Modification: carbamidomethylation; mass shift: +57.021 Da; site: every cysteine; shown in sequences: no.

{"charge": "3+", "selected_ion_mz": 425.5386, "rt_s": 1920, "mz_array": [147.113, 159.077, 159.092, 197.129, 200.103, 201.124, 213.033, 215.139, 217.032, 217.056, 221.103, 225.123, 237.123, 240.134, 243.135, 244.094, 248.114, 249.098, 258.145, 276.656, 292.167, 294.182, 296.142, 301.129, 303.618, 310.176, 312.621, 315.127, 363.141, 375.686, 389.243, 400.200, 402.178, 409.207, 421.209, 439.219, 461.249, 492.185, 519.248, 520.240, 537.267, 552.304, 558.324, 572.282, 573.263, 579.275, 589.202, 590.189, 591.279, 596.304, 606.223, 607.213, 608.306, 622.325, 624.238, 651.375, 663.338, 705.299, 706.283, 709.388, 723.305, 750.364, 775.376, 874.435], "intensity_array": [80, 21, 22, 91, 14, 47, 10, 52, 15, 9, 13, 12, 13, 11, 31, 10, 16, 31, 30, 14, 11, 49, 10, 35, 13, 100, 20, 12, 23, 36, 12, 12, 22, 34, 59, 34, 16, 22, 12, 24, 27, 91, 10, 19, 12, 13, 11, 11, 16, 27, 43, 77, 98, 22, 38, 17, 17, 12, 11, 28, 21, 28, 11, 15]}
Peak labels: 147.113 y1 | 310.176 y2 | 439.219 y3 | 552.304 y4 | 276.656 y4 2+ | 651.375 y5 | 624.238 b5 | 312.621 b5 2+ | 723.305 b6 | 292.167 y2-H2O | 421.209 y3-H2O | 248.114 b2-H2O | 249.098 b2-NH3 | 363.141 b3-NH3 | 492.185 b4-NH3 | 606.223 b5-H2O | 607.213 b5-NH3 | 303.618 b5-H2O 2+ | 705.299 b6-H2O | 706.283 b6-NH3 | 215.139 internal-LE-CO | 225.123 internal-LE-H2O | 243.135 internal-LE | 244.094 internal-NE
Suggested sequence: QHNEDVLEYK
P(correct): 99%
Mods: none; Formula: C55H83N15O20; Calculated mass: 1273.5939 Da; Error: +0.1 ppm; Bond coverage: 5 of 9; Order taken from the database: Q1-D5

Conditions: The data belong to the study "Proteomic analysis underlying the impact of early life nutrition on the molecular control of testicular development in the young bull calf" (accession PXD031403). The sample originates from Bos taurus. Recorded for this sample: material: testes parenchyma. The protein sample was treated with trypsin for digestion. The fragmentation method was HCD, and the measurements were made on Q Exactive.